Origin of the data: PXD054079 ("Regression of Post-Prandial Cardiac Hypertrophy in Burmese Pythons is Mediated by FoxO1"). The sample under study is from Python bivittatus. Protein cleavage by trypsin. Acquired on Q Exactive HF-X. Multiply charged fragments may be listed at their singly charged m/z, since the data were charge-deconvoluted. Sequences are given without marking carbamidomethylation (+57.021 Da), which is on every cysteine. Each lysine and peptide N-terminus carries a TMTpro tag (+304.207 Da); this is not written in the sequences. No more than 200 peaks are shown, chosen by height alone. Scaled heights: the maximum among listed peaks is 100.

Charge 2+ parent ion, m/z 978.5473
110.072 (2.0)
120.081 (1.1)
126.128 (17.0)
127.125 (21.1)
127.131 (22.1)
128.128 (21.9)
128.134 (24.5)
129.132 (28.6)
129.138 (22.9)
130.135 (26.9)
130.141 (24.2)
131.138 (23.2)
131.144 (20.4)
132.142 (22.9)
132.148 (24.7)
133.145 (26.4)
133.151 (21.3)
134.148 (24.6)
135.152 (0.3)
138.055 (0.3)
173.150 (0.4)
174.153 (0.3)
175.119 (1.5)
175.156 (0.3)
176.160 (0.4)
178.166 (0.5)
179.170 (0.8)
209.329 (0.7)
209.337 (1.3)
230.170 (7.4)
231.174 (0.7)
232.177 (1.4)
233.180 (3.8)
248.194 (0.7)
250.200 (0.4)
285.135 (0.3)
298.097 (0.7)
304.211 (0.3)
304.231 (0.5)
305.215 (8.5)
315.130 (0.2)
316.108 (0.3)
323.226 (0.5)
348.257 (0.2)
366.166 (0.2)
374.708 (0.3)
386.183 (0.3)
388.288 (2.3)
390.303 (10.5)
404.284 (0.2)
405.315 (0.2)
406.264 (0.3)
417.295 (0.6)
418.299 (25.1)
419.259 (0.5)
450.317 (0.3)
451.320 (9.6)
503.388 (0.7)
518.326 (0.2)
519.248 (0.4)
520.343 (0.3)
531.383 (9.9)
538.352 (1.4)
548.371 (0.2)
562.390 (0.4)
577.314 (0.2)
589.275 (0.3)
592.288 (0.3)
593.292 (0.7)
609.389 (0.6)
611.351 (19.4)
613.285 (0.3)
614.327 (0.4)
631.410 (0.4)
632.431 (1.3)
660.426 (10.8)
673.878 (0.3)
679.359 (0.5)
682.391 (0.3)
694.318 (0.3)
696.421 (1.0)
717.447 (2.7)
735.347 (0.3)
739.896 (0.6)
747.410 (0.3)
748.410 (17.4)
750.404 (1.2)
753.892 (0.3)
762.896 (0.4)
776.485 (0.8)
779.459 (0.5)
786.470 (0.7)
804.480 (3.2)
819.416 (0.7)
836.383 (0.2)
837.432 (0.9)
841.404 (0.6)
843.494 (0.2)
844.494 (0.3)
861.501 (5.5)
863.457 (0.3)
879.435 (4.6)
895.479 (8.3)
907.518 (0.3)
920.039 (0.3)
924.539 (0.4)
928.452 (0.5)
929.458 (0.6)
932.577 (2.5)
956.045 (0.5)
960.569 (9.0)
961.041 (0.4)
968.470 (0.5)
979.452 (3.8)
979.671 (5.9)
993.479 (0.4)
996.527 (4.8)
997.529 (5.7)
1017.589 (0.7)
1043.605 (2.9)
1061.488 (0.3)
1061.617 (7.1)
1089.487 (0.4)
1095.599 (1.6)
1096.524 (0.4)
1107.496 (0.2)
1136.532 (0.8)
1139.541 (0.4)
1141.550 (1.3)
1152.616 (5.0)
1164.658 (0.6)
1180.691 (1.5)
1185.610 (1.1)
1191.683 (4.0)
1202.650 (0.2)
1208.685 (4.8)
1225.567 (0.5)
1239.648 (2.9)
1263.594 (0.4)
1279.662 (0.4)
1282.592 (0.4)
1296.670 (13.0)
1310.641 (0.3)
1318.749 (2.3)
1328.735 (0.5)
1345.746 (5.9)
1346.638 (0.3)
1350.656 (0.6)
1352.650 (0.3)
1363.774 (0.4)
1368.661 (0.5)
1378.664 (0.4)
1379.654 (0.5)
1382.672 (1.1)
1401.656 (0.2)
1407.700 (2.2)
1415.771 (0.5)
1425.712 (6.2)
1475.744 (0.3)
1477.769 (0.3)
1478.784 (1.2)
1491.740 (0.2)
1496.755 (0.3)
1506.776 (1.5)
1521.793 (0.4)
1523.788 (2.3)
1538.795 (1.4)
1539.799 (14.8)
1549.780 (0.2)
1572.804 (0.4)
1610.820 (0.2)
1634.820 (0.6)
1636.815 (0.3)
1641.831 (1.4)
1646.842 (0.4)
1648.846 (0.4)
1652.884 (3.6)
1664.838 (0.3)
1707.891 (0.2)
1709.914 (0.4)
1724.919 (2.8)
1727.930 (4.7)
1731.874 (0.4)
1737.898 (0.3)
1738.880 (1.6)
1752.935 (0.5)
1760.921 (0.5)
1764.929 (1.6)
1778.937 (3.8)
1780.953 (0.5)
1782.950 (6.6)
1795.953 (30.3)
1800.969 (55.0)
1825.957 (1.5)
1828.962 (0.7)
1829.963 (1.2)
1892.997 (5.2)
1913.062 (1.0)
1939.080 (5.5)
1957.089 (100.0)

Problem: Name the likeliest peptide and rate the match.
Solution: ILEGSGVTFHCK (99%)

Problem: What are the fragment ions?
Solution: immonium H = 110.072 | immonium F = 120.081 | tag reporter = 126.128 | tag reporter = 127.125 | tag reporter = 127.131 | tag reporter = 128.128 | tag reporter = 128.134 | tag reporter = 129.132 | tag reporter = 129.138 | tag reporter = 130.135 | tag reporter = 130.141 | tag reporter = 131.138 | tag reporter = 131.144 | tag reporter = 132.142 | tag reporter = 132.148 | tag reporter = 133.145 | tag reporter = 133.151 | tag reporter = 134.148 | tag reporter = 135.152 | intact tag = 305.215 | int. TFH = 386.183 | a1+ = 390.303 | b1+ = 418.299 | y1+ = 451.320 | a2+ = 503.388 | b2+ = 531.383 | y2+ = 611.351 | a3+ = 632.431 | b3+ = 660.426 | b4+ = 717.447 | y3+ = 748.410 | a5+ = 776.485 | b5-H2O+ = 786.470 | b5+ = 804.480 | b6-H2O+ = 843.494 | b6+ = 861.501 | y4+ = 895.479 | a7+ = 932.577 | b7+ = 960.569 | y5+ = 996.527 | y5+ M+1 = 997.529 | b8-H2O+ = 1043.605 | b8+ = 1061.617 | y6+ = 1095.599 | y7+ = 1152.616 | a9+ = 1180.691 | b9+ = 1208.685 | y8+ = 1239.648 | y9+ = 1296.670 | b10+ = 1345.746 | y10-H2O+ = 1407.700 | y10+ = 1425.712 | y11+ = 1538.795

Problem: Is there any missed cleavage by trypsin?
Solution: None present.

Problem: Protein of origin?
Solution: Titin (TTN, A0A9F5I8Y1), residues 1298 to 1309.

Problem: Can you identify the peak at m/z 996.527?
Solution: Peak m/z 996.527 -> y5+: the last 5 residues (TFHCK), charge 1+.